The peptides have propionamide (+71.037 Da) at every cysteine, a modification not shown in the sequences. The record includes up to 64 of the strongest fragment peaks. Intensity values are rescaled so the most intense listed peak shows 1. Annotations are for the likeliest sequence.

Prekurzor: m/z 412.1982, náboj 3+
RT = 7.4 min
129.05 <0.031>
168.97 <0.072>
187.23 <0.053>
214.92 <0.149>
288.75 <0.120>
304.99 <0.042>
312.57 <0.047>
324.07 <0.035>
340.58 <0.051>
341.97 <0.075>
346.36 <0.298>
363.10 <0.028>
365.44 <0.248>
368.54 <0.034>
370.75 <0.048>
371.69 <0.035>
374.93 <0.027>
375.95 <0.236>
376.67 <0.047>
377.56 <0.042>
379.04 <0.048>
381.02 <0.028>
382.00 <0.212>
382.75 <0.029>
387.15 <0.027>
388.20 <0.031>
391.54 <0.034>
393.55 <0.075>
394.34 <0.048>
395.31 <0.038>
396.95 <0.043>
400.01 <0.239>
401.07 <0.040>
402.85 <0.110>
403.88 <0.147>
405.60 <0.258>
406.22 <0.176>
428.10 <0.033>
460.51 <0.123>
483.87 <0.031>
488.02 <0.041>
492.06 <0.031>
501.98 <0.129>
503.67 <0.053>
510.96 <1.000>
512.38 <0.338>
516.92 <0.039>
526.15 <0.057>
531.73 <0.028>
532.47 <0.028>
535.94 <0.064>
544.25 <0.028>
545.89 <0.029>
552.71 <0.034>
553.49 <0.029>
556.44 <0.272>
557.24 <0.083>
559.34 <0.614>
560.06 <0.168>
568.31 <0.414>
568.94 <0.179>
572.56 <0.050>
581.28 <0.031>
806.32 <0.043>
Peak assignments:
y5++: 288.75
y6++: 346.36
y7: 806.32
y7++: 403.88
y8++: 460.51
y9++: 510.96
y10++: 568.31
b2: 214.92
b5: 544.25
y9-H2O++: 501.98
y10-H2O++ or y5-NH3: 559.34
precursor-H2O+++: 406.22
Call: VDTLDDGDKEK [confident, 99%]
PTMs: none
Chemical formula: C50H83N13O23
Theoretical neutral mass: 1233.5725 Da
Mass error: +0.2 ppm
Share of listed intensity explained: 45%
Backbone bonds with an ion: 6 of 10
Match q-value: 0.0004
From protein: Cobalamin synthesis protein P47K (CPZ25_018440, A0A4P9CC71)
Position in protein: 160-170
Neutral mass: 1233.573 Da
Order not shown by the fragments: G7-K11

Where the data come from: The biological source of the sample is Eubacterium maltosivorans. Sample details: material: cells; time: late exponential phase. Digest: trypsin. Acquired on LTQ Orbitrap with CID. Fragment tolerance: 0.5 m/z.